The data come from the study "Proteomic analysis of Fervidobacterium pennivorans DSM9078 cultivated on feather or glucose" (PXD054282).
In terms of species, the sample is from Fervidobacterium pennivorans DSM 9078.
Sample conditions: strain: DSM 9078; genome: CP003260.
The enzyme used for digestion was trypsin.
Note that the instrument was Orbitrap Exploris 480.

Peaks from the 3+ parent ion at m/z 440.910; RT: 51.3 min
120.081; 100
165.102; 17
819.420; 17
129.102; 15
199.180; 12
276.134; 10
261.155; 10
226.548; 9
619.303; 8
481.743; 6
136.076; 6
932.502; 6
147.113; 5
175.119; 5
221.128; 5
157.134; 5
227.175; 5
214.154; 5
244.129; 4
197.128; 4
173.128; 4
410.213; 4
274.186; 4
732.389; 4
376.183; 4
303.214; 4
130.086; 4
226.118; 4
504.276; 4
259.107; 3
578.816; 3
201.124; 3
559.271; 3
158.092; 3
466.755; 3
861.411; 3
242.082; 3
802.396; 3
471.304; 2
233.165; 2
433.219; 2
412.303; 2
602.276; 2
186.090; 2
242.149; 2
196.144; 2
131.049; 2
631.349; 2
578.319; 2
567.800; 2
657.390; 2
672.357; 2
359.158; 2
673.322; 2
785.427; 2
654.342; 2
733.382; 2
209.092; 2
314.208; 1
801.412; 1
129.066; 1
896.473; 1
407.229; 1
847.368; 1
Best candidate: FQILSIDKDNK 0.50; alternatively FQIISIDKDNK 0.50
Mass alone cannot separate the I and L versions.
Measured neutral mass: 1319.708 Da
Assigned peaks, assuming the first:
y1	147.113
y2	261.155
y3	376.183
y4	504.276
y5	619.303
y6	732.389
y7	819.420
y7 2+	410.213
y8	932.502
y8 2+	466.755
b2	276.134
y1-H2O	129.102
y1-NH3	130.086
y2-NH3	244.129
y3-NH3	359.158
y5-NH3	602.276
y7-H2O	801.412
y7-NH3	802.396
y10-H2O 2+	578.319
y10-NH3 2+	578.816
b2-NH3	259.107
int. LS-CO	173.128
int. IL-CO	199.180
int. LS	201.124
int. QI-CO	214.154
int. IL	227.175
int. QI	242.149
int. ILS	314.208
imm. F	120.081